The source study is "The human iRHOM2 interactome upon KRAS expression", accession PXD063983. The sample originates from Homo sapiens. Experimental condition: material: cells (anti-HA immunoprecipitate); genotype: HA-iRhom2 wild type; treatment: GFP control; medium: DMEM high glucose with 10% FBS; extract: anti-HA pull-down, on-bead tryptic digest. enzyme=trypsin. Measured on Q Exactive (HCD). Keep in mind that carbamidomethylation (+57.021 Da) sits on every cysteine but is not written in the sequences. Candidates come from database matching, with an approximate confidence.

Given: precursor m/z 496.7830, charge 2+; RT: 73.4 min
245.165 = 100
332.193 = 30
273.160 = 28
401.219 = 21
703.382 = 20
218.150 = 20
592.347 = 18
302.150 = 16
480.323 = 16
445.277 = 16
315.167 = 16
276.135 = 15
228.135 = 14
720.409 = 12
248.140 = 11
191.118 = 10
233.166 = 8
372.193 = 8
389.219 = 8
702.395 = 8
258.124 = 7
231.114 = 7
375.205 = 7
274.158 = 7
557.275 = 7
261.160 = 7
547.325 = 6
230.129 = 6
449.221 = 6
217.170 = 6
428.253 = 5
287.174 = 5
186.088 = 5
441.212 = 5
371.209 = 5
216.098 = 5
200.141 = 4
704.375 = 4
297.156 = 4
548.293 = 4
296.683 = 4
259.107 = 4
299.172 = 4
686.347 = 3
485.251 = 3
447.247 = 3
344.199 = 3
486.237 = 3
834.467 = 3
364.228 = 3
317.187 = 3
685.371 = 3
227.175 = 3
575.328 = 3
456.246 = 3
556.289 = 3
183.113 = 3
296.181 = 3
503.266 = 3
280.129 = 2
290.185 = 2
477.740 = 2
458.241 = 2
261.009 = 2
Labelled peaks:
y2 +AK	218.15
y3 +N	332.19
y4 +L	445.28
y5 +F	592.35
y6 +Q	720.41
b2 +(+26)-VF	273.16
b3 +Q	401.22
b4 +F	548.29
y2-H2O	200.14
y3-NH3	315.17
y4-NH3	428.25
y6-NH3	703.38
a2	245.17
int NA	186.09
int LN	228.14
int FL-CO	233.17
int FQ-CO	248.14
int FL	261.16
int FQ	276.14
int LNA	299.17
int FLN	375.21
int QFL	389.22
int QFLN	503.27
Proposed sequence: (+26)-VFQFLNAK
Probability correct: 0.85
Lower-ranked matches: none found
Precursor error: +2.4 ppm
Matched intensity: 65%
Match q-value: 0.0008
Protein match: Large ribosomal subunit protein eL24 (RPL24, P83731)
Protein positions: 28-35
Measured neutral mass: 991.551 Da